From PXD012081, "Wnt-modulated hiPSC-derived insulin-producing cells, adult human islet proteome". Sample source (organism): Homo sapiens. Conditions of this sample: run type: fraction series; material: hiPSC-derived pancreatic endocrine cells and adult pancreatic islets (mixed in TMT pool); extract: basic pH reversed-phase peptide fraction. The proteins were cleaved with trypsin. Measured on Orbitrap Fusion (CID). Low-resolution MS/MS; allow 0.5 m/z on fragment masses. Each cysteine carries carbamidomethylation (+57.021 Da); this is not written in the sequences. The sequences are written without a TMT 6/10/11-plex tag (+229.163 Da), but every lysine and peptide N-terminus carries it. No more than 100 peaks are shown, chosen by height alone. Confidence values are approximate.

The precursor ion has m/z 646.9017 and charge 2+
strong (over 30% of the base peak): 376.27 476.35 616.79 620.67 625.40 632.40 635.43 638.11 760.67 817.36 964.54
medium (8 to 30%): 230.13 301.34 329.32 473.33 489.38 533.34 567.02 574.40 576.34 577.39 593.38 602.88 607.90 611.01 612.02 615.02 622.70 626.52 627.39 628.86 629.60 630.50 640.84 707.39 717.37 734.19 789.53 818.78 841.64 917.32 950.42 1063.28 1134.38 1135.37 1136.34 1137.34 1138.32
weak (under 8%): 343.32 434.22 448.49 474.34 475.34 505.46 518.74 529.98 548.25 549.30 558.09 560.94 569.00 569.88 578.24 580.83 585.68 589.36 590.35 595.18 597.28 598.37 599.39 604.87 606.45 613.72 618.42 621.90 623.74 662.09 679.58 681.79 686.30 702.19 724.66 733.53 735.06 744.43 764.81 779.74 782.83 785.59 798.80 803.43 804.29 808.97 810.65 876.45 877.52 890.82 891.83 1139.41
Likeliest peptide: VFGPSSLK
Reliability: confident, 99%
PTMs: only the fixed ones
Calculated mass: 1291.7906 Da
Precursor error: -1.3 ppm
Bond coverage: 7 of 7
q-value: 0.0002
From protein: Zinc finger protein Rlf (RLF, Q13129)
Precursor neutral mass: 1291.789 Da
Order not shown by the fragments: none
Labelled peaks:
- a1, 301.34
- b1, 329.32
- y1, 376.27
- b2, 476.35
- y2, 489.38
- b3, 533.34
- y3, 576.34
- b4, 630.50
- prec-H2O^2+, 638.11
- b5, 717.37
- y5, 760.67
- y6, 817.36
- y7, 964.54